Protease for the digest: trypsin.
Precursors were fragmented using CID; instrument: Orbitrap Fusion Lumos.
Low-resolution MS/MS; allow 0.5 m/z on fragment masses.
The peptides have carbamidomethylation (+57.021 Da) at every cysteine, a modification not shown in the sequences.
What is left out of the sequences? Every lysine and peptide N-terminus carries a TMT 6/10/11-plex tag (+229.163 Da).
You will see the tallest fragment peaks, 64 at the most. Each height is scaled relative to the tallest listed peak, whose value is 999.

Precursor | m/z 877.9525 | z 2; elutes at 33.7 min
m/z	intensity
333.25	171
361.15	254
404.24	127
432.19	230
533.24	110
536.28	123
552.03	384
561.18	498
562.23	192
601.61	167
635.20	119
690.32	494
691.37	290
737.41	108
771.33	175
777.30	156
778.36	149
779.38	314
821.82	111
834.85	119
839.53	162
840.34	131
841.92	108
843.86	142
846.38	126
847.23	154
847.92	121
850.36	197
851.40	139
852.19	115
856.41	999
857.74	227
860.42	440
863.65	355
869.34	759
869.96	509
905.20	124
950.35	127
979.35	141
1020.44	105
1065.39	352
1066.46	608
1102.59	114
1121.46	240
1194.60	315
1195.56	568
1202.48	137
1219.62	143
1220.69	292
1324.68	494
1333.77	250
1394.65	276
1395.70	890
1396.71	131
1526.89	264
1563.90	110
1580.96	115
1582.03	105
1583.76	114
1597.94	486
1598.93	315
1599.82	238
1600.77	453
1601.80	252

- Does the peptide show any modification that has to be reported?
  No reportable modification.

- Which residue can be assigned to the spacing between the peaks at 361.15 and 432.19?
  gap=71.04; residue=alanine (A); residue mass=71.04

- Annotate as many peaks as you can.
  {"p-H2O++": 869.34, "b3+": 561.18, "b4+": 690.32, "y9+": 1065.39, "y10+": 1194.60, "b4+ isotope": 691.37, "y12+": 1394.65, "b1+": 361.15, "b2+": 432.19, "y7+": 850.36, "b3+ isotope": 562.23, "a1+": 333.25, "b5+": 777.30, "b9+": 1219.62, "y7+ isotope": 851.40, "b9-NH3+": 1202.48, "a2+": 404.24, "y4+": 536.28, "y5+": 635.20, "a3+": 533.24}

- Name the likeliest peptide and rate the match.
  MAEESQNTVLTFR
Confidence: 0.99

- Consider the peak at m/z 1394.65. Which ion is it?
  At m/z 1394.65: y12+, corresponding to the last 12 residues (AEESQNTVLTFR), charge 1+.

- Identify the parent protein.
  Aldehyde oxidase 3 (Aox3, G3X982), residues 225 to 237.

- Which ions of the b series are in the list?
  b1, b2, b3, b4, b5 and b9.